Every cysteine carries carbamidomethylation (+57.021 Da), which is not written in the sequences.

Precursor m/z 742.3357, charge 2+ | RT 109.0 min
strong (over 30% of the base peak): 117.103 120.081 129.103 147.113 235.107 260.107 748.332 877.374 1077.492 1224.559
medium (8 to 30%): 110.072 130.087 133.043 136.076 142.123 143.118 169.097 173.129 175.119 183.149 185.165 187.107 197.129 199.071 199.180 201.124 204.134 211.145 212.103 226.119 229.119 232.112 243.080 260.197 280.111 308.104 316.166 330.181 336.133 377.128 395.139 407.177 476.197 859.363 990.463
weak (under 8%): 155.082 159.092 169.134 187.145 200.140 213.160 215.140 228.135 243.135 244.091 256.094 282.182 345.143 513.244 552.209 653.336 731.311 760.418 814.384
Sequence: unidentified

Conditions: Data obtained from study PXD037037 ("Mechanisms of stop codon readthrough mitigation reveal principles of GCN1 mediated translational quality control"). The study covers Caenorhabditis elegans and Homo sapiens. The enzyme used for digestion was trypsin. Acquisition: HCD on Q Exactive HF.